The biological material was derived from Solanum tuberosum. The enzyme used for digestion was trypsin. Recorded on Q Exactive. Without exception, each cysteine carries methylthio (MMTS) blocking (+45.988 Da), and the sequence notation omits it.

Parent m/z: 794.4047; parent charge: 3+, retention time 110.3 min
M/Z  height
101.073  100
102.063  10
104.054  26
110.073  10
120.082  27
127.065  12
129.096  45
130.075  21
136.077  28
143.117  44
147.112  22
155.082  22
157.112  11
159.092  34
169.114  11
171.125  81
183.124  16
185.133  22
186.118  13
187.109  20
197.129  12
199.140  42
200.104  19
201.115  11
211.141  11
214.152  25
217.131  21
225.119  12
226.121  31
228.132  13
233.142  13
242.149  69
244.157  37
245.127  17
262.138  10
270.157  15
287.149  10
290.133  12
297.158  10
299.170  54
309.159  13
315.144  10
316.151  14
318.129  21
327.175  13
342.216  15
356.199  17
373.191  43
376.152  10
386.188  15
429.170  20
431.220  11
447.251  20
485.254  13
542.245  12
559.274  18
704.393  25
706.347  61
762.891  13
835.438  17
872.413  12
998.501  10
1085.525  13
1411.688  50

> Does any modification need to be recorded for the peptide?
Nope.

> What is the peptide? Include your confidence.
VAQWMLQIPGATSYMGSIGKDK, 0.99

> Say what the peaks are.
* 706.35 = y14++
* 299.17 = b3+
* 1411.69 = y14+
* 143.12 = a2+
* 373.19 = internal MLQ
* 159.09 = immonium W
* 136.08 = immonium Y
* 104.05 = immonium M
* 704.39 = y7+
* 147.11 = y1+
* 447.25 = y4+
* 187.11 = y3-NH3++
* 835.44 = y8+
* 485.25 = b4+
* 1085.53 = y10+
* 762.89 = y15++
* 262.14 = y2+
* 998.50 = y9+

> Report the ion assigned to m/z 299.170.
That's b3+ at m/z 299.170, in other words the first 3 residues (VAQ), charge 1+.